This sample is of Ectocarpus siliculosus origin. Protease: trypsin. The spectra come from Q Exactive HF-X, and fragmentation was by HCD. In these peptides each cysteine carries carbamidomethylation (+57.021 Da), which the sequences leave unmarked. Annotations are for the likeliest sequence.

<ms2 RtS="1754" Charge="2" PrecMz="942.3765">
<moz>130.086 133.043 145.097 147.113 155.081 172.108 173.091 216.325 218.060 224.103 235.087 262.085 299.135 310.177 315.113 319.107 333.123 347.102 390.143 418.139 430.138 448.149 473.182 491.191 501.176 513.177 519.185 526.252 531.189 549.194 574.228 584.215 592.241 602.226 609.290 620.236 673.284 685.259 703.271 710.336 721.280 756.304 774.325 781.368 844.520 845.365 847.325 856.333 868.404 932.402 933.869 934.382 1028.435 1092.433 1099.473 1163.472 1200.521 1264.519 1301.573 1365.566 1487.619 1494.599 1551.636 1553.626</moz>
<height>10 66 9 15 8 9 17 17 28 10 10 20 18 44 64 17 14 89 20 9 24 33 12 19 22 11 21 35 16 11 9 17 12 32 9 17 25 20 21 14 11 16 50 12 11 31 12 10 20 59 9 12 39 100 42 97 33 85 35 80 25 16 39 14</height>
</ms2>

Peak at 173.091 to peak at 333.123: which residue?
A difference of 160.032 is observed; it matches cysteine (C) with carbamidomethylation, residue mass 160.031.

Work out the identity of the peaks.
147.113: y1; 310.177: y2; 526.252: y4; 673.284: y5; 774.325: y6; 845.365: y7; 932.402: y8; 1092.433: y9; 1163.472: y10; 1264.519: y11; 1365.566: y12; 1494.599: y13; 1551.636: y14; 856.333: y15^2; 173.091: b2; 333.123: b3; 390.143: b4; 519.185: b5; 620.236: b6; 721.280: b7; 130.086: y1-NH3; 609.290: y5-CH4SO; 710.336: y6-CH4SO; 781.368: y7-CH4SO; 868.404: y8-CH4SO; 1028.435: y9-CH4SO; 1099.473: y10-CH4SO; 1200.521: y11-CH4SO; 1301.573: y12-CH4SO; 847.325: y15-H2O^2; 155.081: b2-H2O; 315.113: b3-H2O; 501.176: b5-H2O; 602.226: b6-H2O; 703.271: b7-H2O; 145.097: a2; 491.191: a5; 592.241: a6; 933.869: prec-NH3^2; 218.060: internal-CG; 262.085: internal-TC; 319.107: internal-TCG; 347.102: internal-CGE; 448.149: internal-TCGE; 133.043: imm. C(cam)

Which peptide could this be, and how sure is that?
ATCGETTACSATM(ox)SEYK [secure]

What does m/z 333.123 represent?
The signal at m/z 333.123 corresponds to b3, namely the first 3 residues (ATC), charge 1+.